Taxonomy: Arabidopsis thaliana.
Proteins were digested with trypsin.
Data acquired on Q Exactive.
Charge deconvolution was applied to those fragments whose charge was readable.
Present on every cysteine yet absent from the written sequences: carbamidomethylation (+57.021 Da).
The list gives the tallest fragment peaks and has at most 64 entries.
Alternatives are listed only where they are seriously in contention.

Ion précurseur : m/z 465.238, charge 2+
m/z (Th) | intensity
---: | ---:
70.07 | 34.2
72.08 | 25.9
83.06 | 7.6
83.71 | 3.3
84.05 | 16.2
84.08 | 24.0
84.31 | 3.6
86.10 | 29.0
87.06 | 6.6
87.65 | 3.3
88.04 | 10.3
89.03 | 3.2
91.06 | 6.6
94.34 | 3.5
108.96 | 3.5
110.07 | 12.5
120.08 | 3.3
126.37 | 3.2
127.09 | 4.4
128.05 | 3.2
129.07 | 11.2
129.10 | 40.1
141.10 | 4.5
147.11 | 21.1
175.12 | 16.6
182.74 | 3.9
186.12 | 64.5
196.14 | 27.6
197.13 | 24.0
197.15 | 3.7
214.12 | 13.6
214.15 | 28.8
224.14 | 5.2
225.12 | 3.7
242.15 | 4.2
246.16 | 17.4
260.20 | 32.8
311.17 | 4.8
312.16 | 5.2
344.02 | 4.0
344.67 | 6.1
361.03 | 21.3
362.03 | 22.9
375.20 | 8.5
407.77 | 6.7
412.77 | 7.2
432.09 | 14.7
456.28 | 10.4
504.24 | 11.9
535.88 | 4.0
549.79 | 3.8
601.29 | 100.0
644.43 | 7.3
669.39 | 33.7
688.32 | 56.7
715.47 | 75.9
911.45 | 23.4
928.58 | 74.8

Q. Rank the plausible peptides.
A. QISPEEAR
Match confidence: secure
Other candidates: n/a

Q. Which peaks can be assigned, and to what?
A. imm. P at 70.07 | imm. E-18 at 84.05 | imm. L/I at 86.10 | y1 at 175.12 | a2 at 214.15 | b2-18 at 224.14 | b2-17 at 225.12 | b2 at 242.15 | y2 at 246.16 | b3-18 at 311.17 | b3-17 at 312.16 | y6^2 at 344.67 | y3 at 375.20 | y4 at 504.24 | y5 at 601.29 | y6 at 688.32

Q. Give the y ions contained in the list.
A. y1, y2, y3, y4, y5 and y6.

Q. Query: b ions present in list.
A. b2.

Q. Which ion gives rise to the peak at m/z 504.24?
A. The peak at m/z 504.24 belongs to y4, i.e. the last 4 residues (EEAR), charge 1+.

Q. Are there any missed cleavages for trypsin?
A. Zero.